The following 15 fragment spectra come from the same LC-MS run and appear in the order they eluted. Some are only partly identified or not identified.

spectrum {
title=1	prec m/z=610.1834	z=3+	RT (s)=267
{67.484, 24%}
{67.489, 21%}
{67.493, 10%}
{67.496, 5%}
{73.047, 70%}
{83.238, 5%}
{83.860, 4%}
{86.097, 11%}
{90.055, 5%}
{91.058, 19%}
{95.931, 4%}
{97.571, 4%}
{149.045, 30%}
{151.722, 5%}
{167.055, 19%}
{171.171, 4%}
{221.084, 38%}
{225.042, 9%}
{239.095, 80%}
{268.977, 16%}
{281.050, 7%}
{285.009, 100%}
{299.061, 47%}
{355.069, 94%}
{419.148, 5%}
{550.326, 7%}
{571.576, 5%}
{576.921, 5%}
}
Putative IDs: unassigned
Neutral mass: 1827.528 Da

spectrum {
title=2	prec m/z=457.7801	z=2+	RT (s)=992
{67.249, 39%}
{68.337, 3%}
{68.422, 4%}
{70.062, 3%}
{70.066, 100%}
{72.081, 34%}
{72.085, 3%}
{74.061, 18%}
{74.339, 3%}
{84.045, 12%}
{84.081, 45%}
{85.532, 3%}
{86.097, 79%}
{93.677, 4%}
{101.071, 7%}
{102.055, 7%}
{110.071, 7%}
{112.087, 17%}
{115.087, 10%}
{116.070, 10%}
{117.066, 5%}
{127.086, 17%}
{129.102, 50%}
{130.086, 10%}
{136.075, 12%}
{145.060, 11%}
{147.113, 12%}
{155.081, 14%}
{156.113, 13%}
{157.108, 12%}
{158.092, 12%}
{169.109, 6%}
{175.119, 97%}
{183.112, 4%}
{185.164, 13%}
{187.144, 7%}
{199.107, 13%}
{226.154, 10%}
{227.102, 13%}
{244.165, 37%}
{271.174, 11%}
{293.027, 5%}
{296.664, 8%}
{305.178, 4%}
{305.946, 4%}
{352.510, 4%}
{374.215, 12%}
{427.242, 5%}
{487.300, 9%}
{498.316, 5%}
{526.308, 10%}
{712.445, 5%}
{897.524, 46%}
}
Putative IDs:
1. RGVNVTIR (0.55)
Neutral mass: 913.546 Da
Identified fragments:
y1: 175.119
b4: 427.242
b5: 526.308
y1-H2O: 157.108
y1-NH3: 158.092
y2-NH3: 271.174
b6-H2O++: 305.178
a5: 498.316
imm V: 72.081
imm T: 74.061
imm L/I: 86.097
imm R-NH3: 112.087

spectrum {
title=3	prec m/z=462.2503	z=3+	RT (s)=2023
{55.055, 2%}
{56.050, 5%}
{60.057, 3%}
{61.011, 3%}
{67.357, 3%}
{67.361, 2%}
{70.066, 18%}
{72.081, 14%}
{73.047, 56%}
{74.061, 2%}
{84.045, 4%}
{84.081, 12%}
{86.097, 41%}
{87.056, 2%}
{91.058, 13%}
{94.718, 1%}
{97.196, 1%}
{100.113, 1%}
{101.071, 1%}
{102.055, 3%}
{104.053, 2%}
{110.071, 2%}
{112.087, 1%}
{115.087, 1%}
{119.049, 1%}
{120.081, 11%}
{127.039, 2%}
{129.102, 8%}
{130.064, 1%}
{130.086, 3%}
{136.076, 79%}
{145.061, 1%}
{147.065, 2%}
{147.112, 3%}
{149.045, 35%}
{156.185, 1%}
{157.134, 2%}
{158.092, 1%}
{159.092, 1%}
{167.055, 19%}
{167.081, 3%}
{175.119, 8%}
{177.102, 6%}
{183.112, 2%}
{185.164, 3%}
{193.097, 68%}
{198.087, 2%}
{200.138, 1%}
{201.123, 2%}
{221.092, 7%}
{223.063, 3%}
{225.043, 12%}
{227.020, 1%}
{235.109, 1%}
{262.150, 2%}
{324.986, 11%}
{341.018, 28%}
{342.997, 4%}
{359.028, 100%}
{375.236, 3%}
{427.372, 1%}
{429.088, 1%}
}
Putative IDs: no peptide assigned
Neutral mass: 1383.729 Da

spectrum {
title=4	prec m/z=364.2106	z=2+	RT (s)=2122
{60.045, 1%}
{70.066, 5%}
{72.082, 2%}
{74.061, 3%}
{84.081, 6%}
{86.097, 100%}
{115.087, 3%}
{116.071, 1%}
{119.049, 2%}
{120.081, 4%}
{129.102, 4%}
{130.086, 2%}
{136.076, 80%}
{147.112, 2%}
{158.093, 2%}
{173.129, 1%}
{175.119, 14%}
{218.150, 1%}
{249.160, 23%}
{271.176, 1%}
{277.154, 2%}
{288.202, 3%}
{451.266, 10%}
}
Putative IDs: no reliable match
Neutral mass: 726.407 Da

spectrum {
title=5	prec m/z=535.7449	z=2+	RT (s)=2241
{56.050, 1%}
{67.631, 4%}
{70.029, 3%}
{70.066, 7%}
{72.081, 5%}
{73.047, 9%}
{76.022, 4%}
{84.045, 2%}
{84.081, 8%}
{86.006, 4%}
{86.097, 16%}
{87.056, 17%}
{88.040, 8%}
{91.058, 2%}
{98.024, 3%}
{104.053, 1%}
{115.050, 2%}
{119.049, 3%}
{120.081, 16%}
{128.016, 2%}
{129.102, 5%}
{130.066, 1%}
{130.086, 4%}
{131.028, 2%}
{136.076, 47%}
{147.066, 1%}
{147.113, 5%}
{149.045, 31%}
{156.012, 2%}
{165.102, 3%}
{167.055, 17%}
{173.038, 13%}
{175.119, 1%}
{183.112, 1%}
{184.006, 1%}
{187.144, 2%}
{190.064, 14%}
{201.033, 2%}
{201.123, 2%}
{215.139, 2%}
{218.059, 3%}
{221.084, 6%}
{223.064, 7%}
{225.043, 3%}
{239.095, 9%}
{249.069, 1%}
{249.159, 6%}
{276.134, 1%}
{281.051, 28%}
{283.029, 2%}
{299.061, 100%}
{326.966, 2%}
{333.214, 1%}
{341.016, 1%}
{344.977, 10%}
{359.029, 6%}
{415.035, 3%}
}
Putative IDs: no confident match
Neutral mass: 1069.475 Da

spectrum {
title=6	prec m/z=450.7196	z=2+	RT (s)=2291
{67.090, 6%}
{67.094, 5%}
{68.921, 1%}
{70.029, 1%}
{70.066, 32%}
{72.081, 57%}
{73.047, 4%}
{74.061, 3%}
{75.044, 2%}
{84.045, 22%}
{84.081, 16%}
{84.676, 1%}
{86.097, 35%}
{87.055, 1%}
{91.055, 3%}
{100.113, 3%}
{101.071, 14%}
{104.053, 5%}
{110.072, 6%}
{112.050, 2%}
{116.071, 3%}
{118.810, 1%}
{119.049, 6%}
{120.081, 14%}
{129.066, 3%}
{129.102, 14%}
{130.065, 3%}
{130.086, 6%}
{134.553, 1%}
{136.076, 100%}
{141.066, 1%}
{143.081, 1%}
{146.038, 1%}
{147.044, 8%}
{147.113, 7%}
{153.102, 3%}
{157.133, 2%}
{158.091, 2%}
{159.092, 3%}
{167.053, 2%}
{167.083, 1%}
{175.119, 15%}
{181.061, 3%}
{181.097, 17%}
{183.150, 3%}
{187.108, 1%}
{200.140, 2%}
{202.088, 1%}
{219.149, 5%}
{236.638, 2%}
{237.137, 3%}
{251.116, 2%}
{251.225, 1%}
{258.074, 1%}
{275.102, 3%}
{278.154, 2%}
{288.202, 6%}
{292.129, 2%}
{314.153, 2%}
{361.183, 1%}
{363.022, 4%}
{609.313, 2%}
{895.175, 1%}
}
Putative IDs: no confident match
Neutral mass: 899.425 Da

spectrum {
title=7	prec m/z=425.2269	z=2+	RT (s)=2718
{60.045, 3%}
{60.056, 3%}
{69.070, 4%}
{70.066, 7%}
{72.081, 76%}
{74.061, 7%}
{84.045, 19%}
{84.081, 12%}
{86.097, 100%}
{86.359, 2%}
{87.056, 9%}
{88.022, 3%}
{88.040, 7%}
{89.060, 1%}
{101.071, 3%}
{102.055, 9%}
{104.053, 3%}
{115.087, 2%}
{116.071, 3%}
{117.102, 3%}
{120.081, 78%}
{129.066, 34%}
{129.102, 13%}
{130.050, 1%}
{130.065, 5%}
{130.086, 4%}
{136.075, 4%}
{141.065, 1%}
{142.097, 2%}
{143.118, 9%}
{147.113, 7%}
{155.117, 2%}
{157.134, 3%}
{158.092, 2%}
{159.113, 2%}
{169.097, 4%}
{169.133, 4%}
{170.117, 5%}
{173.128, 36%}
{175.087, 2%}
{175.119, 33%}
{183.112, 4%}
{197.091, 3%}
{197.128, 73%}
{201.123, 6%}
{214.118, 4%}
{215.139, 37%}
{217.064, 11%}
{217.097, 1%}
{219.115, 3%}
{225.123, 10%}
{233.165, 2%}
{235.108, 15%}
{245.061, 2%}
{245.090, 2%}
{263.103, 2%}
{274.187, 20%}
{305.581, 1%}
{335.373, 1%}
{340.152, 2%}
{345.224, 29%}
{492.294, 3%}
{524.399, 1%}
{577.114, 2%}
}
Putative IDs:
1. EIDFAVR (0.40)
Neutral mass: 848.439 Da
Identified fragments:
y1: 175.119
y2: 274.187
y3: 345.224
y4: 492.294
y1-NH3: 158.092
b2-H2O: 225.123
b3-H2O: 340.152
a1: 102.055
a2: 215.139
int. DF-CO: 235.108
int. DF: 263.103
imm V: 72.081
imm E-H2O: 84.045
imm L/I: 86.097
imm D: 88.040
imm F: 120.081

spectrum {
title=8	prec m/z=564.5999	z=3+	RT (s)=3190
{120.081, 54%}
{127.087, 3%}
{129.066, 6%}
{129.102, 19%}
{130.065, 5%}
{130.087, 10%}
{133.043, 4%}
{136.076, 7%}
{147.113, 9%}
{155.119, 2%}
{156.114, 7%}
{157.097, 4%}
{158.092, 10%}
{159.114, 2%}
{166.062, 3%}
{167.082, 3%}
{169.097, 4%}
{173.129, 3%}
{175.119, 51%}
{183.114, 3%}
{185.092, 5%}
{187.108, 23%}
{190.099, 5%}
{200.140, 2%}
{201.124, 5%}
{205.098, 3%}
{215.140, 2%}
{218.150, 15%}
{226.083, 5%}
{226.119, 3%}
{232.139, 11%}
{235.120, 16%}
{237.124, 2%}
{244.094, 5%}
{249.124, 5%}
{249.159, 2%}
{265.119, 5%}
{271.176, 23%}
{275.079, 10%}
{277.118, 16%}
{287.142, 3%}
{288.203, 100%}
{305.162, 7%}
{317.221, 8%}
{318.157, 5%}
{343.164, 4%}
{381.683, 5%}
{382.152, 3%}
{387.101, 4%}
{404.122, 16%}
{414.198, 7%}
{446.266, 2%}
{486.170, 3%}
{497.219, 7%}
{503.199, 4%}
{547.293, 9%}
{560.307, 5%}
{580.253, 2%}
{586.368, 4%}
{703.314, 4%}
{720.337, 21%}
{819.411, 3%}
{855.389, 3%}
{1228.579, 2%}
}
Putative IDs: unknown
Neutral mass: 1690.778 Da

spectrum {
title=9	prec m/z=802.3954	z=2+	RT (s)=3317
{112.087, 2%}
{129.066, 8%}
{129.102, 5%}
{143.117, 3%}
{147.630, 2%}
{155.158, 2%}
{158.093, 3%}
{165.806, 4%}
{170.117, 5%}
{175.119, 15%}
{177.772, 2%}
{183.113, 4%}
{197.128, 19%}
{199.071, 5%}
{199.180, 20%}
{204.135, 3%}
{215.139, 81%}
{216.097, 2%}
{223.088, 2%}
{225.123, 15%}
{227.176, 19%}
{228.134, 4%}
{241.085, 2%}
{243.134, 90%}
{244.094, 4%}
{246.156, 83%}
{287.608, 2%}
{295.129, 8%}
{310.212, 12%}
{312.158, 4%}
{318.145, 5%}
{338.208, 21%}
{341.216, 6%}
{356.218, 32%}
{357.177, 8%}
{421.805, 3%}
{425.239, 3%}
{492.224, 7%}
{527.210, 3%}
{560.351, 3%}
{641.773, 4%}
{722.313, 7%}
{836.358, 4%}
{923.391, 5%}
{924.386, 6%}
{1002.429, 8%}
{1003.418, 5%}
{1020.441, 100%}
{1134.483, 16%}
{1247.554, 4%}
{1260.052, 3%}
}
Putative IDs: not identified
Neutral mass: 1602.776 Da

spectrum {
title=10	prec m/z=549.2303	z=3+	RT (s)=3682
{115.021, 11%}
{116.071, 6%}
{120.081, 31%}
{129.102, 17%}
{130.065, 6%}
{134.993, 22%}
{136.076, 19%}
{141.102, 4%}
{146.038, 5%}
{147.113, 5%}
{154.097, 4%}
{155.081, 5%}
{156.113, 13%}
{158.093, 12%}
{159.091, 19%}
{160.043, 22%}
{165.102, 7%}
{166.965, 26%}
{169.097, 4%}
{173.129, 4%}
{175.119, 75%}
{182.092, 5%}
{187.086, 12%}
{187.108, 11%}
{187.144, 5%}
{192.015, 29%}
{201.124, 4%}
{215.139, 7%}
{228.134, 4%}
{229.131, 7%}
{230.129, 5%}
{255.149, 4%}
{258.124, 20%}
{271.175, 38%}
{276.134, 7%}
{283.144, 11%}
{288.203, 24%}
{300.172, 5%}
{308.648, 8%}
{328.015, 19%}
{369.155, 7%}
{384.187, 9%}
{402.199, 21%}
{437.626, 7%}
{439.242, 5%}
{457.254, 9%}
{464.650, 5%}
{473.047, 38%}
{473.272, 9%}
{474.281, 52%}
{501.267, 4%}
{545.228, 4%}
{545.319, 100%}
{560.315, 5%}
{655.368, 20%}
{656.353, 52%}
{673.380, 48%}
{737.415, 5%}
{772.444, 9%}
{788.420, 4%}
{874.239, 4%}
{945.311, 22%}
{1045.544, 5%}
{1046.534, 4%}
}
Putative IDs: no confident match
Neutral mass: 1644.669 Da

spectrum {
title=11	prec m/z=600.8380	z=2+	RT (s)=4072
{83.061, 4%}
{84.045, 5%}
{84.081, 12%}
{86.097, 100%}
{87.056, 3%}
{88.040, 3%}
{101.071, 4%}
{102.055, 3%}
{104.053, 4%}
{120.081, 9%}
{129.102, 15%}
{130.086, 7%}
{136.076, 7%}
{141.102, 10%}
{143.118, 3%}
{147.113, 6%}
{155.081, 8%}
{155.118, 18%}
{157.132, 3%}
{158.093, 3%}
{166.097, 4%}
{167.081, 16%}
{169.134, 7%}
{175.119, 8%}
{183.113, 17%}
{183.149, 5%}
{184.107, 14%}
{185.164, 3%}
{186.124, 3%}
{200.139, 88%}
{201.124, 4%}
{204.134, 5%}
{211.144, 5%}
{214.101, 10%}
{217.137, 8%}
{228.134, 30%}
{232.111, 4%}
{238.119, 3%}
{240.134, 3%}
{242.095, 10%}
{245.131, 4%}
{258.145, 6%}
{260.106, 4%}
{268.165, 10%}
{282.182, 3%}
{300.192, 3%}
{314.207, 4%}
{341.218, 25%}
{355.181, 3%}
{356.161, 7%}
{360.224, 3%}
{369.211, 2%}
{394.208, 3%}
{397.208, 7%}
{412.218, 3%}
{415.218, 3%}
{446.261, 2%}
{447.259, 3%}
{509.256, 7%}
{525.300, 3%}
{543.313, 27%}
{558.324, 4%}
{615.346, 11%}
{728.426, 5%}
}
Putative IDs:
1. QMLATIPGLEK (0.70)
Neutral mass: 1199.661 Da
Identified fragments:
y1: 147.113
y4: 446.261
y5: 543.313
b2: 260.106
y1-H2O: 129.102
y1-NH3: 130.086
y2-H2O: 258.145
y5-H2O: 525.300
b2-H2O: 242.095
b3-H2O: 355.181
b3-NH3: 356.161
a1: 101.071
a2: 232.111
int. IPG: 268.165
int. TIPG: 369.211
int. PGLE: 397.208
imm E-H2O: 84.045
imm K-NH3: 84.081
imm L/I: 86.097
imm E: 102.055
imm M: 104.053

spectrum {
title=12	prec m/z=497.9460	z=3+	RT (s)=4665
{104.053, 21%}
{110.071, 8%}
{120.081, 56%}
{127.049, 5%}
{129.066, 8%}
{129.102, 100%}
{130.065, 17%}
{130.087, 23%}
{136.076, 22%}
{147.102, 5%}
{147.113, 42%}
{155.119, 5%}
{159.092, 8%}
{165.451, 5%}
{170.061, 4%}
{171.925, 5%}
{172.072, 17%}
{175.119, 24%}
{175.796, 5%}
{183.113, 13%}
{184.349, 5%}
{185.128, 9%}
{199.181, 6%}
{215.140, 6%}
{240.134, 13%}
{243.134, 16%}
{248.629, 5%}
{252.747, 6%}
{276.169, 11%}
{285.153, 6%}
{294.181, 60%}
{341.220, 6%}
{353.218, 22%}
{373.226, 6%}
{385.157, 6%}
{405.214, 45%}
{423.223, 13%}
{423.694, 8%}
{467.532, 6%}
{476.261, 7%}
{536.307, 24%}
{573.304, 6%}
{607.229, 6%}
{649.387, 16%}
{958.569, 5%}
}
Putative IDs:
1. MKIAEVGNLIEFK (0.99)
Elemental formula: C68H114N16O19S; Calculated monoisotopic mass: 1490.8167 Da; Error: -0.3 ppm; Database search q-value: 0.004; Neutral mass: 1490.816 Da
Identified fragments:
y1: 147.113
y2: 294.181
y3: 423.223
y4: 536.307
y5: 649.387
b3: 373.226
b5: 573.304
y1-H2O: 129.102
y1-NH3: 130.087
y2-H2O: 276.169
y3-H2O: 405.214
int. GN: 172.072
int. IA: 185.128
int. IE-CO: 215.140
int. IE: 243.134
int. GNL: 285.153
int. NLI: 341.220
imm M: 104.053
imm F: 120.081

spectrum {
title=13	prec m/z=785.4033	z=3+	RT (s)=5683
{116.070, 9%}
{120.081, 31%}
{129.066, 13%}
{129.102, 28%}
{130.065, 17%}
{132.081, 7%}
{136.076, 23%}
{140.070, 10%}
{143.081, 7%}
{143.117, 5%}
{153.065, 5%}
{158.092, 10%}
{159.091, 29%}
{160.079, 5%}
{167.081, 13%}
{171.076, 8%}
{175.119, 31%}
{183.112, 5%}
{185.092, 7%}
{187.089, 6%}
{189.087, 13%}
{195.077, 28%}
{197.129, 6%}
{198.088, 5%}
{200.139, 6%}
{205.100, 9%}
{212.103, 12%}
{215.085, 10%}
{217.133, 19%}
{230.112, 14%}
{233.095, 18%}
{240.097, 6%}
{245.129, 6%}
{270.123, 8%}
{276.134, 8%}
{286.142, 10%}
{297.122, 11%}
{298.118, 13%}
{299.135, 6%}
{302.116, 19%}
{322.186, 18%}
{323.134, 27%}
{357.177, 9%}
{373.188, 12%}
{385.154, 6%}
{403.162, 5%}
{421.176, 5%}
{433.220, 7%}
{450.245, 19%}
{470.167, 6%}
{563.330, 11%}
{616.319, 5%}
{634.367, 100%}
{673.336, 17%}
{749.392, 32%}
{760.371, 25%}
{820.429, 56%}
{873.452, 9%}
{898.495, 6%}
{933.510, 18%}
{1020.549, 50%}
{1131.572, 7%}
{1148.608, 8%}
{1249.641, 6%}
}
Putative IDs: unassigned
Neutral mass: 2353.188 Da
Part of the spectrum fits: STMTQSLADALQFR [z=2] - y1 175.119, b2 189.087, y2 322.186, b4 421.176, y3 450.245, y4 563.330, y5 634.367, y6 749.392, y7 820.429, y8 933.510, y9 1020.549, y10 1148.608

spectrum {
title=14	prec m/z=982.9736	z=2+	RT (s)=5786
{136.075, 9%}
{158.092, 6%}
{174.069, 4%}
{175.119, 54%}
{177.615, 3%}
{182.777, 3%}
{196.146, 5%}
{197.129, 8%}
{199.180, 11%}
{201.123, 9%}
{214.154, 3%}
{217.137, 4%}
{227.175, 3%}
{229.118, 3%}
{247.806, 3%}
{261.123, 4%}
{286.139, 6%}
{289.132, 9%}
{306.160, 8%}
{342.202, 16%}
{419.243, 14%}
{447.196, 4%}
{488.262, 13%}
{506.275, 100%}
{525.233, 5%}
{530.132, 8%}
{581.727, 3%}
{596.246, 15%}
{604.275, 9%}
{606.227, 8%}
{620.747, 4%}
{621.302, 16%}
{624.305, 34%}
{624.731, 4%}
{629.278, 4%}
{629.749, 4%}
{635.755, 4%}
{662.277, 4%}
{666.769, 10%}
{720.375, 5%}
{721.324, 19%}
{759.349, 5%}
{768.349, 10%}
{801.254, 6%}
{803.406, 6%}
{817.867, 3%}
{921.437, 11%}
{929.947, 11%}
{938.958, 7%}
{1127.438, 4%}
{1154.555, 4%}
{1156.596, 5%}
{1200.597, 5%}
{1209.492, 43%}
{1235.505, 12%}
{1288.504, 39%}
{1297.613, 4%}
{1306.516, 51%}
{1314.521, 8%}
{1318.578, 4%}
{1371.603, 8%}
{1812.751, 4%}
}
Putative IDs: no reliable match
Neutral mass: 1963.933 Da

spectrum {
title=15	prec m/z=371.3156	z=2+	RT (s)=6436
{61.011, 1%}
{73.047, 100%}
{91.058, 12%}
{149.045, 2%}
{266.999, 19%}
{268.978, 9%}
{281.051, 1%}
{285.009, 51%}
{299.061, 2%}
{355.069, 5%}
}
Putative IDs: no confident match
Neutral mass: 740.617 Da

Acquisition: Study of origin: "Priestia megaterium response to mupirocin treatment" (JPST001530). In terms of species, the sample is from Priestia megaterium NBRC 15308 = ATCC 14581. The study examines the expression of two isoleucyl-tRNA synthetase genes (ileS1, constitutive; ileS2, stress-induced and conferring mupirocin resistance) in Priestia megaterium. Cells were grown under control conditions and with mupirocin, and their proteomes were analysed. Sample conditions: strain: NBRC 15308 (ATCC 14581). Peptides were produced with trypsin as the protease. Instrument | Q Exactive.